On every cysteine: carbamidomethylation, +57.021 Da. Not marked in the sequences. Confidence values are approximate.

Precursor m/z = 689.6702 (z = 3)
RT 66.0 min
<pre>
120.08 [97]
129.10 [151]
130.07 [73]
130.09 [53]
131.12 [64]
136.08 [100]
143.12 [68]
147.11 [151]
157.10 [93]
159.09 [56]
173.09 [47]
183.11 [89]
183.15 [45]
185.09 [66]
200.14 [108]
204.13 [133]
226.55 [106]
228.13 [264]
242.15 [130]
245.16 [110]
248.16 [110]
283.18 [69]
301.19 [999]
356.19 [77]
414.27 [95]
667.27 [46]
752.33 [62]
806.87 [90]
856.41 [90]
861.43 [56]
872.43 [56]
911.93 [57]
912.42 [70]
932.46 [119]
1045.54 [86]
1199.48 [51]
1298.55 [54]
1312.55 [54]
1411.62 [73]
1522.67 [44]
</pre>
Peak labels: y1 147.11; y2 204.13; y3 301.19; y4 414.27; y7 861.43; y8 932.46; y9 1045.54; y14 2+ 806.87; y15 2+ 856.41; b3 228.13; b4 356.19; y1-H2O 129.10; y1-NH3 130.09; y3-H2O 283.18; y16-NH3 2+ 911.93; a3 200.14; int(LQ) 242.15; imm W 159.09; y16-NH3 2+ isotope 912.42
Candidate sequences:
1) GGLQVDEEGHLANWM(ox)IPGK [medium]
2) GGLQVDEEGHLANW(ox)MIPGK [very low]
Neutral mass: 2065.989 Da

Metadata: Source species: Fervidobacterium pennivorans DSM 9078. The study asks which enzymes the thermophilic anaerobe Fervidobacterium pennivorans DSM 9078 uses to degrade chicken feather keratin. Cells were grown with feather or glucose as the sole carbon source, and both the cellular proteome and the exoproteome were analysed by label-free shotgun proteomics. Recorded for this sample: strain: DSM 9078; genome: CP003260. Protease for the digest: trypsin. Note that the instrument was Orbitrap Exploris 480.